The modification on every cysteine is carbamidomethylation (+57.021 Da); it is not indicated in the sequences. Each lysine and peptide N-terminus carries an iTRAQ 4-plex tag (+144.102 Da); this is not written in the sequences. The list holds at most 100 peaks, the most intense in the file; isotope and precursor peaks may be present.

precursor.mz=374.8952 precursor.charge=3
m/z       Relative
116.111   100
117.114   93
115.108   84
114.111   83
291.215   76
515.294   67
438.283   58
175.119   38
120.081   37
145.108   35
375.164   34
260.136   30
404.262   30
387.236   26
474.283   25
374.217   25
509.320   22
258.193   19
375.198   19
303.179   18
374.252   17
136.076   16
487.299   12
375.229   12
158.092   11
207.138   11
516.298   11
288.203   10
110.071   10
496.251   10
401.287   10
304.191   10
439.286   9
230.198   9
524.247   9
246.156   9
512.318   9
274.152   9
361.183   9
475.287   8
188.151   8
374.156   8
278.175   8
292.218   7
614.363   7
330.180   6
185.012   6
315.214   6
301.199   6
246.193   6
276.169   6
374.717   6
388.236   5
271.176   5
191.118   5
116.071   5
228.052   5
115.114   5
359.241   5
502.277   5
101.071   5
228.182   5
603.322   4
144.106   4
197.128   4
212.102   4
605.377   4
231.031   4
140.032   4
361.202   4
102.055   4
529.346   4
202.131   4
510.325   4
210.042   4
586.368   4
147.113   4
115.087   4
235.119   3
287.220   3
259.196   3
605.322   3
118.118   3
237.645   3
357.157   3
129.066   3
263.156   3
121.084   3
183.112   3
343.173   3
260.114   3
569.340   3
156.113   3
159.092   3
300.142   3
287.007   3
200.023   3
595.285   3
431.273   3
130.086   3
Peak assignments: 291.215 = y1 +K | 438.283 = y2 +F | 509.320 = y3 +A | 246.156 = y5^3+ +QV | 258.193 = b1 +L | 387.236 = b2 +E | 515.294 = b3 +Q | 614.363 = b4 +V | 230.198 = a1 | 359.241 = a2 | 487.299 = a3 | 586.368 = a4 | 101.071 = imm. Q | 102.055 = imm. E | 120.081 = imm. F | 145.108 = cleaved tag | 114.111 = reporter | 115.108 = reporter | 115.114 = reporter | 116.111 = reporter | 117.114 = reporter | 118.118 = reporter isotope | 121.084 = imm. F isotope | 259.196 = b1 isotope | 292.218 = y1 isotope | 388.236 = b2 isotope | 439.286 = y2 isotope | 510.325 = y3 isotope | 516.298 = b3 isotope
Potential peptides:
1. LEQVAFK (confidence 95%)
Modifications: only the fixed ones | Formula: C47[13C]6H87N11[15N]2O13 | Bond coverage: 6 of 6 | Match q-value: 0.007 | From protein: Cilia- and flagella-associated protein 45 (Cfap45, Q9D9U9) | Position in protein: 425-431 | Species: Mus musculus | Order not shown by the fragments: none

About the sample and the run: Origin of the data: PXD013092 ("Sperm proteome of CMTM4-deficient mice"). This sample is of Mus musculus origin. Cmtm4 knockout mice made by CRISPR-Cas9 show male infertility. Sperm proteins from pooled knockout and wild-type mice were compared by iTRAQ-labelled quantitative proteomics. Digested with trypsin. The peptides were measured on Q Exactive.